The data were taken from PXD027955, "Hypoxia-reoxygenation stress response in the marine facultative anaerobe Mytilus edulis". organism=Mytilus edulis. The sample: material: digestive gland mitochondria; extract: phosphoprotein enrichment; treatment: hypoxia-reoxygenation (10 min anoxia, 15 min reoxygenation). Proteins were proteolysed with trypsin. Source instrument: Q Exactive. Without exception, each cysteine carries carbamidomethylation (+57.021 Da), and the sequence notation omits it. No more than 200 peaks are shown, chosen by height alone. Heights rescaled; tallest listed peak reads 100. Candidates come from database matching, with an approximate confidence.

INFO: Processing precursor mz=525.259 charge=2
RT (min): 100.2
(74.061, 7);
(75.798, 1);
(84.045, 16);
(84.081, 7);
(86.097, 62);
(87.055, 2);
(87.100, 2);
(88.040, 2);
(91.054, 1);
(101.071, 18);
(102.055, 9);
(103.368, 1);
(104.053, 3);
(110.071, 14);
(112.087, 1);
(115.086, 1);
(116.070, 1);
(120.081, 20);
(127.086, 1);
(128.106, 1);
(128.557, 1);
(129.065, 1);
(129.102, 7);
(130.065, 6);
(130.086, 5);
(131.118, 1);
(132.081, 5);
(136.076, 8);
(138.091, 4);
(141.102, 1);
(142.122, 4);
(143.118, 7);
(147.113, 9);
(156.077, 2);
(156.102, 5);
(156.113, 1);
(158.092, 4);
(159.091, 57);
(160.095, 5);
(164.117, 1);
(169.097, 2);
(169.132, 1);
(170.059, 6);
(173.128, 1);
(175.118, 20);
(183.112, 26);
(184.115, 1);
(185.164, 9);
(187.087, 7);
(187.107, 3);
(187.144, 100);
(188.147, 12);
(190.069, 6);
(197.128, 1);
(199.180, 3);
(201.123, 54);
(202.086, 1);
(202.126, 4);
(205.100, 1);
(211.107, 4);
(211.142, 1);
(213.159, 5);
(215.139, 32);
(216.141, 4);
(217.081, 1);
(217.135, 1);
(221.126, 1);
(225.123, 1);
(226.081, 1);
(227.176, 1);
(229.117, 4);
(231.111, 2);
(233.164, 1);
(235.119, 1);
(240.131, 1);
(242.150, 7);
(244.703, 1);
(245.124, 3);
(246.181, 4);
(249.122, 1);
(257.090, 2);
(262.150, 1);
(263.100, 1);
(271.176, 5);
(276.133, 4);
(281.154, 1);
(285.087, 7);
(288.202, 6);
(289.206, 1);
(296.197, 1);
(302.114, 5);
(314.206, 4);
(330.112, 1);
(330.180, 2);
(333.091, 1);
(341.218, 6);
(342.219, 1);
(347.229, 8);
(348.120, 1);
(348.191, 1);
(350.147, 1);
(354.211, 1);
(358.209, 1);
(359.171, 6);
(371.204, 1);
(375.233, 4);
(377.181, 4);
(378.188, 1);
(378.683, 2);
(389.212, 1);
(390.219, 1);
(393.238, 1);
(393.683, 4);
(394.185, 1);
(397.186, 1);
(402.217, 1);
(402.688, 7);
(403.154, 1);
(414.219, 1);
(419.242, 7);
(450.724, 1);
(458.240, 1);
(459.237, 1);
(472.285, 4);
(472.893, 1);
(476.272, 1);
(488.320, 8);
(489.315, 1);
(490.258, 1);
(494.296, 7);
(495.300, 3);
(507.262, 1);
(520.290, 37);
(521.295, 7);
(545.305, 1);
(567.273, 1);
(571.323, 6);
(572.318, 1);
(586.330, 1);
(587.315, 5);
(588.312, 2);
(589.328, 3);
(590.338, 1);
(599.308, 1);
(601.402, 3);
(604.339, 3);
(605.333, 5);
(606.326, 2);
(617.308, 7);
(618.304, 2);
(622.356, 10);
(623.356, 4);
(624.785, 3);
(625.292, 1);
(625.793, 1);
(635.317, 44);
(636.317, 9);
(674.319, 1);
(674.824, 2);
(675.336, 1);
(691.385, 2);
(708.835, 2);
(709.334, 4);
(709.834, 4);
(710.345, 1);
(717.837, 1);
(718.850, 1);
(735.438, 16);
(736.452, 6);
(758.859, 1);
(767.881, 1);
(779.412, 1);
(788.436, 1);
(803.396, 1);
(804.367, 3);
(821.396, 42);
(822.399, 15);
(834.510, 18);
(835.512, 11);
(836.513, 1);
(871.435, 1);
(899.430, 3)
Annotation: 175.118 y(1) +R, 288.202 y(2) +L, 419.242 y(3) +M, 520.290 y(4) +T, 635.317 y(5) +D, 821.396 y(6) +W, 229.117 b(2) +EV, 158.092 y(1)-NH3, 271.176 y(2)-NH3, 402.217 y(3)-NH3, 617.308 y(5)-H2O, 804.367 y(6)-NH3, 402.688 y(6)-NH3++, 211.107 b(2)-H2O, 397.186 b(3)-H2O, 102.055 a(1), 201.123 a(2), 217.081 internal DT, 302.114 internal WD, 330.112 internal DTM-H2O, 348.120 internal DTM, 74.061 T immonium, 84.045 E-H2O immonium, 86.097 L/I immonium, 88.040 D immonium, 104.053 M immonium, 112.087 R-NH3 immonium, 159.091 W immonium, 87.100 L/I immonium 13C, 160.095 W immonium 13C, 202.126 a(2) 13C, 289.206 y(2) 13C, 521.295 y(4) 13C, 636.317 y(5) 13C, 822.399 y(6) 13C
Putative peptide: EVWDTMLR (firm, 99%)
Modified residues: none
Molecular formula: C46H72N12O14S
Monoisotopic mass: 1048.5012 Da
Explained intensity: 42%
Precursor neutral mass: 1048.503 Da
Order taken from the database: E1-V2
Looks chimeric with: TLVIQFTVK, 2+, precursor 524.82. Ions: 147.113 y(1), 215.139 b(2), 246.181 y(2), 314.206 b(3), 347.229 y(3), 494.296 y(4), 622.356 y(5), 735.438 y(6), 834.510 y(7)